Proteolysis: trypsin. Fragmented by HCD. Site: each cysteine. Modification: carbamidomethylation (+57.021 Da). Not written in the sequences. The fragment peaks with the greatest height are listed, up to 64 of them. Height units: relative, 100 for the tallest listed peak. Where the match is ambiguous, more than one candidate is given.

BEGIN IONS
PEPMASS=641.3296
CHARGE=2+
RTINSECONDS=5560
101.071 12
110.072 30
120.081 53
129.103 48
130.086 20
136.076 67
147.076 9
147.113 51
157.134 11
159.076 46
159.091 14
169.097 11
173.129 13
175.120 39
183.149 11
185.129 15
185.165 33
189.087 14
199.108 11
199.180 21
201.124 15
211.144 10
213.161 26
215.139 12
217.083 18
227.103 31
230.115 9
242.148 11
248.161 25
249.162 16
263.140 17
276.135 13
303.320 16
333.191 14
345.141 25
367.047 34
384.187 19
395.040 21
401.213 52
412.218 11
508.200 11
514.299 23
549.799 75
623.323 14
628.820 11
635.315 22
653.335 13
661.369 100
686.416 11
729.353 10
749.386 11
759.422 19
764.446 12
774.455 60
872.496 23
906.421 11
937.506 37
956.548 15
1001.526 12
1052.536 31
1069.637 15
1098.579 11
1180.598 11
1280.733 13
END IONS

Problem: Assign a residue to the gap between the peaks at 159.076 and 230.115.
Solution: The gap comes to 71.039. The residue that fits is alanine (A), residue mass 71.037.

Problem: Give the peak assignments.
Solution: 175.12 = y1; 401.21 = y3; 514.30 = y4; 661.37 = y5; 774.46 = y6; 937.51 = y7; 1052.54 = y8; 1180.60 = y10; 159.08 = b2; 230.12 = b3; 345.14 = b4; 508.20 = b5; 384.19 = y3-NH3; 120.08 = imm F; 136.08 = imm Y

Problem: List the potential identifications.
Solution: TGADYIFIPER (0.99)

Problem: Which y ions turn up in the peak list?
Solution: y1, y3, y4, y5, y6, y7, y8 and y10.